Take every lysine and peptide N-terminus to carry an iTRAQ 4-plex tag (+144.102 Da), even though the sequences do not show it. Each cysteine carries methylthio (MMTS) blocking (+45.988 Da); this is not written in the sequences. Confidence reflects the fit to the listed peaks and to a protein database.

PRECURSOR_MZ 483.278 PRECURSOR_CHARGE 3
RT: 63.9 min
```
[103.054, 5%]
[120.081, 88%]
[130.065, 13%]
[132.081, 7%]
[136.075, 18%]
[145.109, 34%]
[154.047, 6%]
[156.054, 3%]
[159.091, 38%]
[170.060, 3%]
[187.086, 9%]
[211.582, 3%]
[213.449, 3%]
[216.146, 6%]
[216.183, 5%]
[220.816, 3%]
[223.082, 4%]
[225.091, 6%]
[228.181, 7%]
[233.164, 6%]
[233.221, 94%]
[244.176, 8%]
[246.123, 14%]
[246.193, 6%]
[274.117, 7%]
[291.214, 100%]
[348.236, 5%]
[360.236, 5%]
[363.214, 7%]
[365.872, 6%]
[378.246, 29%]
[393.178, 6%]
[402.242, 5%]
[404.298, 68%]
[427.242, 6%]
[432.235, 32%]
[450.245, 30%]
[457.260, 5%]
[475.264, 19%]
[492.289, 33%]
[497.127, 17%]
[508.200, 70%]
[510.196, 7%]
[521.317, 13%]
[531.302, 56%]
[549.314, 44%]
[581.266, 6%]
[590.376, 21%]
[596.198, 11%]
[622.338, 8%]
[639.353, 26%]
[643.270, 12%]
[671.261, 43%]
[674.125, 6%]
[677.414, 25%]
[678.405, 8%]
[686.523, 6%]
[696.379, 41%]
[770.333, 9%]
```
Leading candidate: AFSVFLFNSK (very high)
Molecular formula: C65[13C]6H106N14[15N]2O16
Theoretical neutral mass: 1446.8115 Da
Bond coverage: 9 of 9
Measured neutral mass: 1446.812 Da
Order not shown by the fragments: none
Matched peaks:
120.081 F immonium
145.109 whole tag
216.146 b1
291.214 y1
360.236 y2-H2O
363.214 b2
378.246 y2
432.235 b3-H2O
450.245 b3
475.264 y3-NH3
492.289 y3
521.317 a4
531.302 b4-H2O
549.314 b4
639.353 y4
696.379 b5

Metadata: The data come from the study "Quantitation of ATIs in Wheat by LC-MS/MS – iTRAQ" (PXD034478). The study covers Triticum aestivum and Triticum turgidum subsp. durum. Experimental condition: material: wholemeal flour (grain); extract: total extractable protein (50% 1-propanol, Tris-HCl, DTT), tryptic peptides; itraq mix: control cultivar (114, 116) and ATI-silenced line (115, 117). The protease here was trypsin. Instrument used: Q Exactive HF.